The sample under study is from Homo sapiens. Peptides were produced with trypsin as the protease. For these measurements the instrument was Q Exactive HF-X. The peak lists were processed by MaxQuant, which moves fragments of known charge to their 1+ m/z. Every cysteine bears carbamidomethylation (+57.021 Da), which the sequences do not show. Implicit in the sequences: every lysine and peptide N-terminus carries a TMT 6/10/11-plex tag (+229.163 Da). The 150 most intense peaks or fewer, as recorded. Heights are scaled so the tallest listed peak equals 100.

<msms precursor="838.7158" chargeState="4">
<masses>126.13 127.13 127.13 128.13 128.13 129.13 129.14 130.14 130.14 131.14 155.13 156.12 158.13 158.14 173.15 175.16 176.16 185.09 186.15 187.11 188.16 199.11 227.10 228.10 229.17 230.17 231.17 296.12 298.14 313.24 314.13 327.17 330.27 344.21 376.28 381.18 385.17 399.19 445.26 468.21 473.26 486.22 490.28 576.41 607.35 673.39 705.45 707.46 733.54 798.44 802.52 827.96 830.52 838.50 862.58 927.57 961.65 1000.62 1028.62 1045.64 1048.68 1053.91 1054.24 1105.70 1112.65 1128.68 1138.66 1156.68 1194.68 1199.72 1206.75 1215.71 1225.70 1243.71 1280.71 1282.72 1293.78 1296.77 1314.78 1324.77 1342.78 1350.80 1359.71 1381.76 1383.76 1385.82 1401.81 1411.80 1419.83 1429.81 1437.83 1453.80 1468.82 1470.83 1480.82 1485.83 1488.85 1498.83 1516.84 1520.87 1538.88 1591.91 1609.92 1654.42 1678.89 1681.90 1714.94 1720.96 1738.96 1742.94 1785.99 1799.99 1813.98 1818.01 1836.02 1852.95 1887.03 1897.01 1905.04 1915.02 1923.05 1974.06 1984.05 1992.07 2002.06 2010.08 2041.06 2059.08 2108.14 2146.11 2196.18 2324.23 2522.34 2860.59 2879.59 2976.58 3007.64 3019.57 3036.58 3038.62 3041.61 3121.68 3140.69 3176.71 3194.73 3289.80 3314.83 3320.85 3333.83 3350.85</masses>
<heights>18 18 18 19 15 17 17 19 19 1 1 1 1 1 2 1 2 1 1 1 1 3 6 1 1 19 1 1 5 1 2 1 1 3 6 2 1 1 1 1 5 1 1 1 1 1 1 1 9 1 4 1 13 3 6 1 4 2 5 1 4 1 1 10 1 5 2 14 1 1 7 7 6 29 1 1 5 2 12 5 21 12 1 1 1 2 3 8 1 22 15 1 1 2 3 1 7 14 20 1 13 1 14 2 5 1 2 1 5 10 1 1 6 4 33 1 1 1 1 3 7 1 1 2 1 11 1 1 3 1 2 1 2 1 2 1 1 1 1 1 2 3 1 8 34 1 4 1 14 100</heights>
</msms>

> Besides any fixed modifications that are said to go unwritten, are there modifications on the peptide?
No modifications to list.

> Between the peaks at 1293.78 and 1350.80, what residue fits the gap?
Taking the difference yields 57.02, in agreement with glycine (G), residue mass 57.02.

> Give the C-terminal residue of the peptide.
K, that is, lysine.

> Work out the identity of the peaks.
m/z 376.28: y1
m/z 733.54: y2
m/z 862.58: y3
m/z 961.65: y4
m/z 1048.68: y5
m/z 1105.70: y6
m/z 1206.75: y7
m/z 1293.78: y8
m/z 1350.80: y9
m/z 1437.83: y10
m/z 1538.88: y11
m/z 1609.92: y12
m/z 1738.96: y13
m/z 1836.02: y14
m/z 1923.05: y15
m/z 2010.08: y16
m/z 2196.18: y18
m/z 2324.23: y19
m/z 2522.34: y21
m/z 2879.59: y22
m/z 344.21: b1
m/z 473.26: b2
m/z 830.52: b3
m/z 927.57: b4
m/z 1028.62: b5
m/z 1156.68: b6
m/z 1243.71: b7
m/z 1342.78: b8
m/z 1429.81: b9
m/z 1516.84: b10
m/z 1742.94: b12
m/z 1813.98: b13
m/z 1915.02: b14
m/z 2002.06: b15
m/z 2059.08: b16
m/z 2146.11: b17
m/z 2976.58: b23
m/z 1419.83: y10-H2O
m/z 1520.87: y11-H2O
m/z 1591.91: y12-H2O
m/z 1720.96: y13-H2O
m/z 1818.01: y14-H2O
m/z 1905.04: y15-H2O
m/z 1992.07: y16-H2O
m/z 1138.66: b6-H2O
m/z 1225.70: b7-H2O
m/z 1324.77: b8-H2O
m/z 1411.80: b9-H2O
m/z 1498.83: b10-H2O
m/z 798.44: b11-H2O++
m/z 1897.01: b14-H2O
m/z 1984.05: b15-H2O
m/z 2041.06: b16-H2O
m/z 445.26: a2
m/z 802.52: a3
m/z 1000.62: a5
m/z 1128.68: a6
m/z 1215.71: a7
m/z 1314.78: a8
m/z 1401.81: a9
m/z 1488.85: a10
m/z 1714.94: a12
m/z 1785.99: a13
m/z 1887.03: a14
m/z 1974.06: a15
m/z 185.09: int SP
m/z 187.11: int SV
m/z 199.11: int PT
m/z 227.10: int PE
m/z 296.12: int SPE-H2O
m/z 298.14: int PEA
m/z 314.13: int SPE
m/z 327.17: int PTQ
m/z 385.17: int SPEA
m/z 399.19: int PEAT
m/z 486.22: int PEATS
m/z 230.17: intact tag
m/z 126.13: reporter
m/z 127.13: reporter
m/z 127.13: reporter
m/z 128.13: reporter
m/z 128.13: reporter
m/z 129.13: reporter
m/z 129.14: reporter
m/z 130.14: reporter
m/z 130.14: reporter
m/z 131.14: reporter
m/z 231.17: intact tag iso1

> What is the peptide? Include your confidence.
NEKPTQSVSSPEATSGSTGSVEKK (secure, 99%)

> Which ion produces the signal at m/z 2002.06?
Assignment for m/z 2002.06: b15, i.e. the first 15 residues (NEKPTQSVSSPEATS), charge 1+.

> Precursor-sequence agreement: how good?
Error in ppm: 0.0 (calculated m/z 838.7158).